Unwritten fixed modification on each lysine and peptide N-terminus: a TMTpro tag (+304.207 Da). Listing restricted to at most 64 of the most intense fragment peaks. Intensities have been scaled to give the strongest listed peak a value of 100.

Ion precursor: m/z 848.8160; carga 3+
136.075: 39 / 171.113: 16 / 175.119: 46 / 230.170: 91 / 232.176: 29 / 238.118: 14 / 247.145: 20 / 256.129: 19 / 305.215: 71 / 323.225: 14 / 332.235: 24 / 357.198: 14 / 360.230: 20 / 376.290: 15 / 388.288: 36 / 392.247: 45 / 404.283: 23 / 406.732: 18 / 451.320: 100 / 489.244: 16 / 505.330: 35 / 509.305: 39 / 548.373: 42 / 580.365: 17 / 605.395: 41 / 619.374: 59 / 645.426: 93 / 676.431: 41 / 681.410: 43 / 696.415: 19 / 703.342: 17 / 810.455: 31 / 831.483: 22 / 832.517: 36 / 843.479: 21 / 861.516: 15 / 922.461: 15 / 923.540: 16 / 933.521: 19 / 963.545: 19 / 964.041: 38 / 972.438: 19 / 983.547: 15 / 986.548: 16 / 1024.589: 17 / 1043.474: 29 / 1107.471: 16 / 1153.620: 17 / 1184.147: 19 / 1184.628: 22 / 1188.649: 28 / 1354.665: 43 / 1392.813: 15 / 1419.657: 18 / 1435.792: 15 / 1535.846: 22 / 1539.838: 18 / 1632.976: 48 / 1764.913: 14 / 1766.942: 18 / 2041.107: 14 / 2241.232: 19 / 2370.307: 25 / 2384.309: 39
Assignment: SINPQKDETLETEK 0.99
Modified residues: only the fixed ones
Formula: C92[13C]21H189N21[15N]6O37
Precursor error: -0.1 ppm
Matched intensity: 28%
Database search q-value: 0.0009
Organism: Mus musculus
Precursor neutral mass: 2543.426 Da
Order not shown by the fragments: P4-D7
Assigned peaks: 305.22 = intact tag | 392.25 = b1 | 451.32 = y1 | 505.33 = b2 | 580.37 = y2 | 619.37 = b3 | 681.41 = y3 | 696.42 = b7++ | 810.46 = y4 | 923.54 = y5 | 963.55 = y11++ | 964.04 = y11++ iso1 | 1024.59 = y6 | 1153.62 = y7

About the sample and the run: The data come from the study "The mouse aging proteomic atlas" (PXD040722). Material from Mus musculus was analysed. Recorded for this sample: strain: C57BL/6J; genotype: wild type; mixed in run: ages 6, 15, 24 and 30 months. Enzymatic digestion was performed using trypsin. Acquired on Orbitrap Fusion Lumos.